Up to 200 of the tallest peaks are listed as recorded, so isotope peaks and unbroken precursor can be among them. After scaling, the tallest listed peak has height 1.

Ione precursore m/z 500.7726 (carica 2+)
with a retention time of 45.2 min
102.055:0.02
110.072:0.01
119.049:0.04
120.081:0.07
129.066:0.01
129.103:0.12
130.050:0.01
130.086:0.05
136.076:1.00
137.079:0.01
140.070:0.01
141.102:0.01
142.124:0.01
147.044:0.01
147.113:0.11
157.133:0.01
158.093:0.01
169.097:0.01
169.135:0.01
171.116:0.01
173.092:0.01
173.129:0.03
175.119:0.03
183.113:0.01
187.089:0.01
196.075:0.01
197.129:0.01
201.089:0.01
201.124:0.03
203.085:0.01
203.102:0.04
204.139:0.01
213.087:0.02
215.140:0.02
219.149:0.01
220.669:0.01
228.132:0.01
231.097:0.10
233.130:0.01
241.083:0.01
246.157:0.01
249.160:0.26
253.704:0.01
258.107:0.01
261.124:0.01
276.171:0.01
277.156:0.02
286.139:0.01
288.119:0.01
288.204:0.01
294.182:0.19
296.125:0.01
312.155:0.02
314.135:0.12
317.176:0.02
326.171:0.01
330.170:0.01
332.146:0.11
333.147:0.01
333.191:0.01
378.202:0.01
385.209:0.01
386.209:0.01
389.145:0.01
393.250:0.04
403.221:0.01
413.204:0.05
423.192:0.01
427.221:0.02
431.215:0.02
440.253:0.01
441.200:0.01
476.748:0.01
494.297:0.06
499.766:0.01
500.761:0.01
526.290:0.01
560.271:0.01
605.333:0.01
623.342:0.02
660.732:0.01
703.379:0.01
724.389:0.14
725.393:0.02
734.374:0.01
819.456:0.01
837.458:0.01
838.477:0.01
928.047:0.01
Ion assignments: 147.113 y1 +K, 294.182 y2 +F, 393.250 y3 +V, 494.297 y4 +T, 623.342 y5 +E, 724.389 y6 +T, 277.156 b2 +YL, 378.202 b3 +T, 129.103 y1-H2O, 130.086 y1-NH3, 276.171 y2-H2O, 605.333 y5-H2O, 819.456 y7-H2O, 249.160 a2, 173.129 int(TV-CO), 183.113 int(TV-H2O), 197.129 int(LT-H2O), 201.124 int(TV), 203.102 int(TE-CO), 213.087 int(TE-H2O), 215.140 int(LT), 231.097 int(TE), 314.135 int(TET-H2O), 332.146 int(TET), 431.215 int(TETV), 102.055 Imm-E, 120.081 Imm-F, 136.076 Imm-Y, 137.079 Imm-Y 13C, 333.147 int(TET) 13C, 725.393 y6 13C
Match: YLTETVFK
Certainty: high
Not ruled out: none
PTMs: none
Calculated mass: 999.5277 Da
Precursor mass error: +2.9 ppm
Intensity explained: 83%
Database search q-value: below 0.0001
Observed mass: 999.531 Da
Order not fixed by the main ion series: Y1-L2

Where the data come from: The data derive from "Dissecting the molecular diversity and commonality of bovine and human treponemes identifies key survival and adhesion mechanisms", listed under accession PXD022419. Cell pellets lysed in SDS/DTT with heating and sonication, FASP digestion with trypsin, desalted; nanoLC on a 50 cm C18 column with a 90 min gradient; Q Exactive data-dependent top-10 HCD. The sample: material: cell pellet. Digestion enzyme: trypsin. Acquisition was done on Q Exactive.